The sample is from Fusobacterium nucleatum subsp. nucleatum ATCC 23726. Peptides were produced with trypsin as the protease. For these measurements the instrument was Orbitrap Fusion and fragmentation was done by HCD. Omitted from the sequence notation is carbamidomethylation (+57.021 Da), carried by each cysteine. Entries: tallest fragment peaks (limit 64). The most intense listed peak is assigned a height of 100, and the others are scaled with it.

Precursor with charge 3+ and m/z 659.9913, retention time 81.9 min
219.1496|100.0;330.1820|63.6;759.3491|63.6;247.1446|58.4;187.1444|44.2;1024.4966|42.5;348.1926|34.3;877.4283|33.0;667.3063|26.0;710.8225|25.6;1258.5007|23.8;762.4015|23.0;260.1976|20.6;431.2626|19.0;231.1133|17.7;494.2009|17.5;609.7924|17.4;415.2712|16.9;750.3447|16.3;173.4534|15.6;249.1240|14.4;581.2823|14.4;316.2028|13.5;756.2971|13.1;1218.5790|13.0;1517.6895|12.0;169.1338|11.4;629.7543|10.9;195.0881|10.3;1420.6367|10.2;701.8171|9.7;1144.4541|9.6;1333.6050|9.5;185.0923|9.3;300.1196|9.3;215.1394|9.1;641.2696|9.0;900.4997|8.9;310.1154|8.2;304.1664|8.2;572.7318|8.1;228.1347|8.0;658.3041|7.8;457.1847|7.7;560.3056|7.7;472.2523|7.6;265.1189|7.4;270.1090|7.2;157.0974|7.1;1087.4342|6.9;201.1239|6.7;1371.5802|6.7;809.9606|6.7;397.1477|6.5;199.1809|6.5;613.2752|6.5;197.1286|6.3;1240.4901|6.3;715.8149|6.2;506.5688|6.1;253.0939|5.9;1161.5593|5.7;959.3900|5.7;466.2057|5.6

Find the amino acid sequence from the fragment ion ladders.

With a charge of 3+, the precursor at m/z 659.9913 amounts to 1976.952 Da as a neutral molecule.

The y series goes from the C-terminus, and its starting value is water plus a proton (19.018):
y2 260.1976: +241.1798 = a gap consistent with K + L/I
y4 431.2626: +171.0650 = a gap consistent with G + N
y5 560.3056: +129.0430 = E
y7 762.4015: +202.0959 = a gap consistent with A + M, or T + T
y8 877.4283: +115.0268 = D
y9 1024.4966: +147.0683 = F
y10 1161.5593: +137.0627 = H
y11 1218.5790: +57.0197 = G
y12 1333.6050: +115.0260 = possibly D
y13 1420.6367: +87.0317 = S
y14 1517.6895: +97.0528 = P
Taking the last y ion from MH+ leaves 460.27 = a stretch of undetermined residues

b ions, from the N-terminus, starting at a proton (1.007):
b2 247.1446: +246.1373 = a gap consistent with F + V
b3 348.1926: +101.0480 = T

From b 348.1926, y 1517.6895 and the neutral mass: 113.08 = L/I

From these steps alone: {246.1373}TLPS{115.0260}GHFD{202.0959}E{171.0650}{241.1798}. L = Leu or Ile.

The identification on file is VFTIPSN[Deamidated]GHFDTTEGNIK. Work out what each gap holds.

Gap 246.1373 -> VF (246.137)
Gap 115.0260 -> N[Deamidated] (115.027)
Gap 202.0959 -> TT (202.095)
Gap 171.0650 -> GN (171.064)
Gap 241.1798 -> IK (241.179)
The peptide's calculated mass is 1976.948 Da.

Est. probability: 0.99
Interpreted peaks:
260.1976,y2
431.2626,y4
560.3056,y5
762.4015,y7
877.4283,y8
1024.4966,y9
1161.5593,y10
581.2823,y10^2
1218.5790,y11
609.7924,y11^2
1333.6050,y12
667.3063,y12^2
1420.6367,y13
710.8225,y13^2
1517.6895,y14
759.3491,y14^2
247.1446,b2
348.1926,b3
658.3041,y12-H2O^2
701.8171,y13-H2O^2
750.3447,y14-H2O^2
330.1820,b3-H2O
219.1496,a2
157.0974,internal PS-CO
185.0923,internal PS
187.1444,internal TI-CO
195.0881,internal GH
197.1286,internal TI-H2O
215.1394,internal TI
228.1347,internal NI
231.1133,internal FT-H2O
249.1240,internal FT
300.1196,internal PSN[Deamidated]
310.1154,internal N[Deamidated]GH
397.1477,internal SN[Deamidated]GH
457.1847,internal N[Deamidated]GHF
494.2009,internal PSN[Deamidated]GH
641.2696,internal PSN[Deamidated]GHF